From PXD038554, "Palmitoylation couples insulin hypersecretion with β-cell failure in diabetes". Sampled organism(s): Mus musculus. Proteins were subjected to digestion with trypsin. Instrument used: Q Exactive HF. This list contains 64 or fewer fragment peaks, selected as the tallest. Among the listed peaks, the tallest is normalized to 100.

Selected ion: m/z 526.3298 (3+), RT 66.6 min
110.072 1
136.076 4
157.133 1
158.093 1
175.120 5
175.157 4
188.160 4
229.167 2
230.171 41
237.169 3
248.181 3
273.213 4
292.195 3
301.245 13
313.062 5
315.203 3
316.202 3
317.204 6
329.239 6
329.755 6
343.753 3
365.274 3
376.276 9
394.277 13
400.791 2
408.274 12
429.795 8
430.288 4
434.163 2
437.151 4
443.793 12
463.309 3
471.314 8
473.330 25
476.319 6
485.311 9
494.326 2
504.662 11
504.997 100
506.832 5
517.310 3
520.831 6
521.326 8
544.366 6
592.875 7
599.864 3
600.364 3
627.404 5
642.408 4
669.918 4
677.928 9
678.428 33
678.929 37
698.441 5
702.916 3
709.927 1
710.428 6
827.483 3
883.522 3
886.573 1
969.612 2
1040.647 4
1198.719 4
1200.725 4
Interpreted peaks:
m/z 376.276: y1 +K[TMT6plex]
m/z 473.330: y2 +P
m/z 237.169: y2²⁺
m/z 544.366: y3 +A
m/z 329.239: b1 +[TMT6plex]-V
m/z 343.753: b2²⁺ +K[TMT6plex]
m/z 408.274: b3²⁺ +E
m/z 886.573: b4 +A
m/z 443.793: b4²⁺
m/z 517.310: b5²⁺ +M[Oxidation]
m/z 627.404: y4-CH4SO
m/z 698.441: y5-CH4SO
m/z 827.483: y6-CH4SO
m/z 969.612: b5-CH4SO
m/z 1040.647: b6-CH4SO
m/z 301.245: a1
m/z 504.997: parent-CH4SO³⁺
m/z 230.171: tag ion
Peptide matches:
1. [TMT6plex]-VK[TMT6plex]EAM[Oxidation]APK[TMT6plex] (high)
Modified residues: a TMT 6/10/11-plex tag on the N-terminus, a TMT 6/10/11-plex tag on K2, oxidation on M5 and a TMT 6/10/11-plex tag on K8
Theoretical neutral mass: 1575.9627 Da
Error: +3.1 ppm
Bonds covered: 7 of 7
Protein match: Beta-casein (CSN2, P02666)
Residues whose order the peaks leave open: none